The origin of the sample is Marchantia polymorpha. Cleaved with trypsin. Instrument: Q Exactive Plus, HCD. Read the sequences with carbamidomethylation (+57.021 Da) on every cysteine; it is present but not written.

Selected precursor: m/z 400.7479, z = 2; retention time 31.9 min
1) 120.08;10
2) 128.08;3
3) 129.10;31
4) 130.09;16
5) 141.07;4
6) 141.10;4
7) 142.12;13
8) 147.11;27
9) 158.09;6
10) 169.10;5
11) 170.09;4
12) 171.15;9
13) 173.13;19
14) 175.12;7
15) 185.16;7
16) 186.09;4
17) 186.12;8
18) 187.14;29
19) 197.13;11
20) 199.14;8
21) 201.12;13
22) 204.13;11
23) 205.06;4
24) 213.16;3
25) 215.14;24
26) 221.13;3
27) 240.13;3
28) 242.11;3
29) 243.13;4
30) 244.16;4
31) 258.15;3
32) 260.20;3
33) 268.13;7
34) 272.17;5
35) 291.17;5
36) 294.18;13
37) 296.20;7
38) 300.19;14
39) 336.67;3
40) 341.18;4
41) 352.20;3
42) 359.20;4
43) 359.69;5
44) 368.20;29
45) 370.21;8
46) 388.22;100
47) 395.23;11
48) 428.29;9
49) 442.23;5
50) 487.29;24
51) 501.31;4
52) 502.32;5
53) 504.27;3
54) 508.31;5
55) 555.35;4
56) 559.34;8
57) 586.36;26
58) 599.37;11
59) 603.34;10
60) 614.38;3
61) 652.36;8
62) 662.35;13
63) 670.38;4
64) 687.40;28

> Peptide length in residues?
It has 8 residues.

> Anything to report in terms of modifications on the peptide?
No, none to report.

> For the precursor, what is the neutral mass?
Take the m/z, subtract 1.00728, multiply what remains by 2, and you get 799.481 Da.

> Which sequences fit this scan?
ITVVPSGK
Match probability: 99%
Close rivals: none in contention

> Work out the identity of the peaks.
388.22 y4; 129.10 y1-H2O; 187.14 a2; 687.40 y7; 147.11 y1; 586.36 y6; 487.29 y5; 215.14 b2; 173.13 int TV-CO; 130.09 y1-NH3; 201.12 int TV; 204.13 y2; 197.13 b2-H2O; 171.15 int VV-CO; 186.12 y2-H2O; 199.14 int VV; 370.21 y4-H2O; 296.20 b3-H2O; 291.17 y3; 341.18 int VPSG; 670.38 y7-NH3; 242.11 int PSG